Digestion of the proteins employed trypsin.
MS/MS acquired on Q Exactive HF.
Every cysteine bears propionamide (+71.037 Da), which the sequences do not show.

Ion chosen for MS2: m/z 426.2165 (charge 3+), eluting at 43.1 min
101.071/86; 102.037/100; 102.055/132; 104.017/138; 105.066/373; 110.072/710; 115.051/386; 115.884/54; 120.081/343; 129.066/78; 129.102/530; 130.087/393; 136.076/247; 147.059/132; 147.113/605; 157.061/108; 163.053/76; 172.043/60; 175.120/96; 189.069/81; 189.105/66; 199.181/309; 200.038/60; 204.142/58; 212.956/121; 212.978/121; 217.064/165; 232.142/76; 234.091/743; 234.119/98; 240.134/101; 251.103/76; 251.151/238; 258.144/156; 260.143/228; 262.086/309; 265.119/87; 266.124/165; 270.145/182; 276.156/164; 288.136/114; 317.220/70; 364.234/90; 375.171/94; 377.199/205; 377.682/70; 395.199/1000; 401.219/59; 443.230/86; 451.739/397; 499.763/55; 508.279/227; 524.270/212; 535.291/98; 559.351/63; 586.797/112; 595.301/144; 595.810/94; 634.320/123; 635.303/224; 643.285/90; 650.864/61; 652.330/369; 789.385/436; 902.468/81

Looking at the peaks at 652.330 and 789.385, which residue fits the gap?
Peak-to-peak difference 137.055; matches histidine (H), residue mass 137.059.

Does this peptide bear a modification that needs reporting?
No, nothing to report.

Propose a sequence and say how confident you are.
* SCLLHQFTEK (prob. 0.99)

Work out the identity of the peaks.
imm(Q) 101.071; imm(E) 102.055; imm(H) 110.072; imm(F) 120.081; y1-H2O 129.102; y1-NH3 130.087; y1 147.113; y3^2 189.105; a2 234.091; internal LH 251.151; y2-H2O 258.144; internal CL-CO 260.143; b2 262.086; internal HQ 266.124; y2 276.156; internal CL 288.136; internal LLH 364.234; b3 375.171; y3 377.199; y6^2 395.199; internal CLL 401.219; y7-NH3^2 443.230; y7^2 451.739; y8-NH3^2 499.763; y8^2 508.279; y4 524.270; y9-NH3^2 586.797; y9^2 595.301; y5-H2O 634.320; y5-NH3 635.303; y5 652.330; y6 789.385; y7 902.468

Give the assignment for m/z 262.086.
The m/z 262.086 peak is b2, meaning the first 2 residues (SC), charge 1+.

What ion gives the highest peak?
m/z 395.199 corresponds to y6^2, i.e. the last 6 residues (HQFTEK), charge 2+.